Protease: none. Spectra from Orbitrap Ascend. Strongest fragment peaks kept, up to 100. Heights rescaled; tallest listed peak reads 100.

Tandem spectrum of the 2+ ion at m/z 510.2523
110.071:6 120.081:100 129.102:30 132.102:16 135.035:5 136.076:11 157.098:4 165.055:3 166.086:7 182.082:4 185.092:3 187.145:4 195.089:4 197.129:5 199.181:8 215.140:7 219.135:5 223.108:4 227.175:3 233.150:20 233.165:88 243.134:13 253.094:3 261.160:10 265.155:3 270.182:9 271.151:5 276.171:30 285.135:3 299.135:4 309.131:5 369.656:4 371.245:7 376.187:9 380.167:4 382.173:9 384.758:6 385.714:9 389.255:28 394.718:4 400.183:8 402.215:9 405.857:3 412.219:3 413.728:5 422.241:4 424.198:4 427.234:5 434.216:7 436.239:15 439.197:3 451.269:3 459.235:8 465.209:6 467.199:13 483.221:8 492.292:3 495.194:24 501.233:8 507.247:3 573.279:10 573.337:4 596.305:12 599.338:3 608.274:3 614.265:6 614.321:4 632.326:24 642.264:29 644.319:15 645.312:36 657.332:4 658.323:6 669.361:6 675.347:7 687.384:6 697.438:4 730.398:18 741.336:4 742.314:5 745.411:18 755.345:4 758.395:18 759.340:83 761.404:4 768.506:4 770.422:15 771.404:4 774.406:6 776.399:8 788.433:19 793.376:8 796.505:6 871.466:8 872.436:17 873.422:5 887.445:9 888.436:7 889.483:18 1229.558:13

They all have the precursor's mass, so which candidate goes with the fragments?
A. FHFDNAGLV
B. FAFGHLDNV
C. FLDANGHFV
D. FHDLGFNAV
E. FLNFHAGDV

Option C: FLDANGHFV.

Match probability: 0.99
Annotation:
| m/z | ion |
|---|---|
| 110.071 | imm. H |
| 120.081 | imm. F |
| 233.165 | a2 |
| 261.160 | b2 |
| 265.155 | y2 |
| 309.131 | internal NGH |
| 376.187 | b3 |
| 380.167 | internal ANGH |
| 402.215 | y3 |
| 459.235 | y4 |
| 573.279 | y5 |
| 644.319 | y6 |
| 741.336 | y7-18 |
| 742.314 | y7-17 |
| 755.345 | b7 |
| 759.340 | y7 |
| 872.436 | y8 |
Probable second peptide in the scan: FKIPSNTTL, charge 2, m/z 510.79; its peaks: y1 132.102, y2 233.150, b2 276.171, b3 389.255, b5 573.337, y6 632.326, b6 687.384, y7 745.411, b7 788.433, b8 889.483